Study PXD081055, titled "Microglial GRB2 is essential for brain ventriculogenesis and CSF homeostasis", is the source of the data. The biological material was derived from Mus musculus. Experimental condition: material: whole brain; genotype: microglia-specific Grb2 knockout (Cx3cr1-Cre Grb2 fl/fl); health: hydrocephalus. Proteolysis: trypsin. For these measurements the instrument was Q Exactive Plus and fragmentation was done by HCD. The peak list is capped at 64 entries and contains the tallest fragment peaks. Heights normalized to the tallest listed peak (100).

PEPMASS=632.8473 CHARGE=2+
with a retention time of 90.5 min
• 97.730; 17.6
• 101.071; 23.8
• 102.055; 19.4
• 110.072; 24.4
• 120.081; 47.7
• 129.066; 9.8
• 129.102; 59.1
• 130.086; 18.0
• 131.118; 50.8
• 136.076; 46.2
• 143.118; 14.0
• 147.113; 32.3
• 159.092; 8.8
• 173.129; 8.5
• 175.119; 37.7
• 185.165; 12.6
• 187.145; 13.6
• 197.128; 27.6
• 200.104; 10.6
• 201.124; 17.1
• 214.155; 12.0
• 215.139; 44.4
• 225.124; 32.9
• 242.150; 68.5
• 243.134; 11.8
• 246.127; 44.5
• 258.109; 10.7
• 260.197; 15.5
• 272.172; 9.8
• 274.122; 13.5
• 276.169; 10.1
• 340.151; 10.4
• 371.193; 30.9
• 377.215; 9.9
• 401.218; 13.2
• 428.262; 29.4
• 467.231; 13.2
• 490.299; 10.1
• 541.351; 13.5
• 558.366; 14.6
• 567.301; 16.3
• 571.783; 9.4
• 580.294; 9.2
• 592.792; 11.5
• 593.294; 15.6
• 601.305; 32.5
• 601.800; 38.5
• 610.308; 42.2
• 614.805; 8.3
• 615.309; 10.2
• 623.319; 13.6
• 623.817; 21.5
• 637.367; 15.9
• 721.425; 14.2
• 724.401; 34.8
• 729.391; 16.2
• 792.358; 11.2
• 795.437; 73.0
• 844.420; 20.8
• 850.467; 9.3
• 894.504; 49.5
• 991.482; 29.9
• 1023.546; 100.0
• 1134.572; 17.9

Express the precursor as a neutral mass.
Mass (neutral) 1263.680 Da, computed as (m/z − 1.00728) × 2.

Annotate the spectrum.
175.119 (y1 +R); 276.169 (y2 +T); 377.215 (y3 +T); 490.299 (y4 +I); 637.367 (y5 +F); 724.401 (y6 +S); 795.437 (y7 +A); 894.504 (y8 +V); 1023.546 (y9 +E); 242.150 (b2 +LQ); 371.193 (b3 +E); 1134.572 (y10-NH3); 567.301 (y10-H2O²⁺); 225.124 (b2-NH3); 214.155 (a2); 101.071 (imm(Q)); 102.055 (imm(E)); 120.081 (imm(F))

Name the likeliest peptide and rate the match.
LQEVASFITTR
Posterior probability: 0.99
Probable second peptide in the scan: C[Carbamidomethyl]LFDSLQPER [z=2] - 274.122 (b2); 401.218 (y3); 729.391 (y6); 844.420 (y7); 991.482 (y8)